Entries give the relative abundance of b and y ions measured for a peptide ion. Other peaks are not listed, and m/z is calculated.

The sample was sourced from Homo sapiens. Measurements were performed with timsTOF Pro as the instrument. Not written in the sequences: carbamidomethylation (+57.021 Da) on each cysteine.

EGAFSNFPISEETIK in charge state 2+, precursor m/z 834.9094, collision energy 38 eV
916.4986 : 100 y8,
753.3203 : 46 b7,
606.2518 : 38 b6,
405.1768 : 37 b4,
1063.5670 : 32 y9,
706.3618 : 31 y6,
619.3297 : 27 y5,
361.2445 : 21 y3,
490.2871 : 17 y4,
819.4458 : 17 y7,
258.1085 : 15 b3,
492.2089 : 15 b5,
1177.6100 : 14 y10,
1264.6420 : 11 y11,
1411.7103 : 8 y12,
963.4570 : 6 b9

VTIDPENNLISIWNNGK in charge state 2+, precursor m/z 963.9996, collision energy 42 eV
429.2344 : 100 b4,
314.2074 : 70 b3,
432.2201 : 54 y4,
818.4155 : 46 y7,
931.4996 : 45 y8,
1196.6157 : 44 b11,
731.3835 : 43 y6,
1109.5837 : 42 b10,
618.2994 : 42 y5,
318.1772 : 39 y3,
883.4156 : 35 b8,
655.3297 : 29 b6,
996.4996 : 29 b9,
1498.7649 : 6 y13

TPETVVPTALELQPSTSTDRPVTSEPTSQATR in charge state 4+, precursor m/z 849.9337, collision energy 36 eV
380.7010 : 100 y7^2,
528.2664 : 93 b5,
539.2622 : 92 y10^2,
866.9266 : 87 y16^2,
825.4352 : 82 b8,
715.3734 : 74 y13^2,
1009.4929 : 72 y19^2,
627.3348 : 68 b6,
960.9665 : 56 y18^2,
760.3948 : 53 y7,
1251.6831 : 51 b12,
896.4724 : 49 b9,
1077.5171 : 49 y10,
429.1980 : 45 b4,
1073.5222 : 41 y20^2,
1130.0642 : 36 y21^2,
1009.5565 : 36 b10,
562.2944 : 34 y5,
917.4505 : 34 y17^2,
976.4694 : 34 y9,
1138.5990 : 24 b11

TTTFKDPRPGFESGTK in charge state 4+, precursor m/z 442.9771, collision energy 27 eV
538.2802 : 100 y10^2,
624.8222 : 60 b11^2,
947.4945 : 40 b8,
411.7032 : 37 y8^2,
1190.5801 : 32 y11,
474.2509 : 29 b8^2,
822.3992 : 28 y8,
396.2003 : 26 b7^2,
392.2140 : 24 y4,
694.3406 : 23 b6,
725.3464 : 23 y7,
305.1819 : 11 y3,
1075.5531 : 8 y10,
579.3137 : 7 b5

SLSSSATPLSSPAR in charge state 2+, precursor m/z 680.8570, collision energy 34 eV
727.4097 : 100 y7,
630.3569 : 49 y6,
1160.5906 : 49 y12,
343.2088 : 47 y3,
899.4945 : 44 y9,
533.2566 : 43 b6,
986.5266 : 41 y10,
828.4574 : 33 y8,
430.2408 : 27 y4,
517.2729 : 25 y5,
1073.5586 : 23 y11,
634.3043 : 6 b7

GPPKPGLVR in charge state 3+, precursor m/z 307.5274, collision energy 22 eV
541.3456 : 100 y5,
274.1874 : 36 y2,
669.4406 : 36 y6,
444.2929 : 35 y4,
766.4934 : 33 y7,
387.2714 : 31 y3